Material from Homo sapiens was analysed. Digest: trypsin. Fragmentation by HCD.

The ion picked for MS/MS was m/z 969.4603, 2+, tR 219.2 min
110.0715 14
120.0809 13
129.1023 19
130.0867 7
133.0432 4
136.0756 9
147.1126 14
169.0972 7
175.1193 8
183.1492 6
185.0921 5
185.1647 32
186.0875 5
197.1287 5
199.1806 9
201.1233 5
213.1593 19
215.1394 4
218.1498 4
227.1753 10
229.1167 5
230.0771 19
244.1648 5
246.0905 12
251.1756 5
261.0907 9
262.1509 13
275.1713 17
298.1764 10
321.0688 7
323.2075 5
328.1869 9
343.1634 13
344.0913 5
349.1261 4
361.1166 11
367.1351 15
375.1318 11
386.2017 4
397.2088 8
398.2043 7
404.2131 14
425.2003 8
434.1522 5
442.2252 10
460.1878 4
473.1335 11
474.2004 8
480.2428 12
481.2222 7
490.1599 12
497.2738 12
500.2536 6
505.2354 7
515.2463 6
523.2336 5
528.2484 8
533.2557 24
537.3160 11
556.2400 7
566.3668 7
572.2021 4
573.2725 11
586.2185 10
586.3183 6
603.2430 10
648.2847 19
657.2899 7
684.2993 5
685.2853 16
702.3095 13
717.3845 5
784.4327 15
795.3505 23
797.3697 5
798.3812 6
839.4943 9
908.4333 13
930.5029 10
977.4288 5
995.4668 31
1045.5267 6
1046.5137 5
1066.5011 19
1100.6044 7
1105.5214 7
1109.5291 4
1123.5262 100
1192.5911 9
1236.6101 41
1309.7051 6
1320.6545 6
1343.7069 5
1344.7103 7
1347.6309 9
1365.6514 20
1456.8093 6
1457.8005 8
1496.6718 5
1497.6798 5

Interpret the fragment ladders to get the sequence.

The precursor at m/z 969.4603, charge 2+, has a neutral mass of 1936.906 Da.

y ladder from the C-terminus, baseline water + proton = 19.018:
y1 147.1126: +128.0948 = K
y2 218.1498: +71.0372 = A
y3 275.1713: +57.0215 = G
y4 404.2131: +129.0418 = E
y5 533.2557: +129.0426 = E
y6 648.2847: +115.0290 = D
y7 795.3505: +147.0658 = F
y8 908.4333: +113.0828 = L/I
y9 995.4668: +87.0335 = S
y10 1066.5011: +71.0343 = A
y11 1123.5262: +57.0251 = G
y12 1236.6101: +113.0839 = L/I
y13 1365.6514: +129.0413 = E
Spacing between the final y ion and MH+: 572.26 = an open gap

b-ion ladder, read starting at the N-terminus, from a single proton (1.007):
b2 213.1593: +212.1520 = a gap that fits L/I + V (order open)
b3 328.1869: +115.0276 = a mass that would fit D
b4 442.2252: +114.0383 = N
b5 573.2725: +131.0473 = M
b6 702.3095: +129.0370 = E

The steps fix {212.1520}{115.0276}NMELGASLFDEEGAK, where a mass stands for residues that they leave open. Any L could be I.

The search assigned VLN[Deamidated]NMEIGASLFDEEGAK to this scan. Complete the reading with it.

212.1520 = VL (calculated 212.152)
115.0276 = N[Deamidated] (calculated 115.027)
Its calculated mass is 1936.909 Da, and the precursor gives 1936.906.

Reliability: firm
Annotation: F immonium (120.0809), y1-H2O (129.1023), y1-NH3 (130.0867), y1 (147.1126), a2 (185.1647), y2-NH3 (201.1233), b2 (213.1593), y2 (218.1498), int LN[Deamidated] (229.1167), int N[Deamidated]N (230.0771), int NM (246.0905), int ME (261.0907), y3 (275.1713), b3 (328.1869), int LN[Deamidated]N (343.1634), int N[Deamidated]NM (361.1166), int NME (375.1318), y4-H2O (386.2017), y4 (404.2131), b4-NH3 (425.2003), b4 (442.2252), int LN[Deamidated]NM (474.2004), int N[Deamidated]NME (490.1599), y5-H2O (515.2463), y5 (533.2557), b5-NH3 (556.2400), b5 (573.2725), y6 (648.2847), b6-H2O (684.2993), b6-NH3 (685.2853), b6 (702.3095), y7 (795.3505), y8 (908.4333), y9 (995.4668), y10 (1066.5011), y11-H2O (1105.5214), y11 (1123.5262), y12 (1236.6101), y13-H2O (1347.6309), y13 (1365.6514)